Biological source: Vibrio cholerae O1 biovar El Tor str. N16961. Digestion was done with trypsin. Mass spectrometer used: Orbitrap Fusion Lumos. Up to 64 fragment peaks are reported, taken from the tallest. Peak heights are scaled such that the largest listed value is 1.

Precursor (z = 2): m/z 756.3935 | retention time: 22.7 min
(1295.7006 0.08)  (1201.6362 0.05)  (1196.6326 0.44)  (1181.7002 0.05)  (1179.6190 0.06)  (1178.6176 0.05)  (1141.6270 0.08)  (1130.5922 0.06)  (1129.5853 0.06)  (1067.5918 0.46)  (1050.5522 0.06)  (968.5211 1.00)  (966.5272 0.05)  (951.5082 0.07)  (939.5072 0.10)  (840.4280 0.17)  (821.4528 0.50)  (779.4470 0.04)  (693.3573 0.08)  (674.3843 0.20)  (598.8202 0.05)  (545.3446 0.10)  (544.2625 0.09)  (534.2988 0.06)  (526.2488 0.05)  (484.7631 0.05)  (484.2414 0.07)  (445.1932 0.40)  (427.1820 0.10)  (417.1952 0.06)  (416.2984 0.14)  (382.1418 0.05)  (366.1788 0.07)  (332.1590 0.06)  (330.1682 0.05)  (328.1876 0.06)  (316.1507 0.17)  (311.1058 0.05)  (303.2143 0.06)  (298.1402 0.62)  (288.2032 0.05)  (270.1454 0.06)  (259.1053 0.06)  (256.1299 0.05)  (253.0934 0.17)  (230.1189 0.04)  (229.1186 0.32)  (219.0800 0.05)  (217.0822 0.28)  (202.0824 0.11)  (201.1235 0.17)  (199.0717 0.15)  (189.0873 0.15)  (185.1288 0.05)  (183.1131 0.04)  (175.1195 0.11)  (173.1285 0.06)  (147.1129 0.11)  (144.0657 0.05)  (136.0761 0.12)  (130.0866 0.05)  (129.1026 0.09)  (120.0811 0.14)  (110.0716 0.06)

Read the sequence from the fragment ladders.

Converting the precursor at m/z 756.3935 (2+) to neutral mass gives 1510.772 Da.

Starting from water plus a proton (19.018), the y series reads from the C-terminus:
y1 147.1129: +128.0951 = K
y2 303.2143: +156.1014 = R
y3 416.2984: +113.0841 = L/I
y4 545.3446: +129.0462 = E
y5 674.3843: +129.0397 = E
y6 821.4528: +147.0685 = F
y7 968.5211: +147.0683 = F
y8 1067.5918: +99.0707 = V
y9 1196.6326: +129.0408 = E
y10 1295.7006: +99.0680 = V
End of the y ladder to MH+: 216.08 = possibly D + T, or E + S (order not shown)

b series read N-terminus first; origin at a proton (1.007):
b2 217.0822: +216.0749 = possibly D + T, or E + S (order not shown)
b3 316.1507: +99.0685 = V
b4 445.1932: +129.0425 = E
b5 544.2625: +99.0693 = V

These singly charged ions give only part of the sequence: (216.0749 Da)VEVFFEELRK. L is written for L/I.

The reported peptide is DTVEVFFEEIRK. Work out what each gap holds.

DT accounts for the 216.0749 gap (calc. 216.075).
Peptide mass: 1510.767 Da (calculated).

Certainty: very strong, 99%
Annotated peaks:
968.5211: y7
298.1402: b3-H2O
821.4528: y6
1067.5918: y8
1196.6326: y9
445.1932: b4
229.1186: internal VE
217.0822: b2
674.3843: y5
316.1507: b3
201.1235: internal TV
199.0717: b2-H2O
189.0873: a2
120.0811: imm. F
416.2984: y3
147.1129: y1
427.1820: b4-H2O
545.3446: y4
129.1026: y1-H2O
544.2625: b5
1295.7006: y10
534.2988: y8(2+)
328.1876: internal VEV
303.2143: y2
1179.6190: y9-H2O isotope
173.1285: internal TV-CO
417.1952: a4
526.2488: b5-H2O
130.0866: y1-NH3
1178.6176: y9-H2O
484.7631: y7(2+)
598.8202: y9(2+)
330.1682: internal TVE
183.1131: internal TV-H2O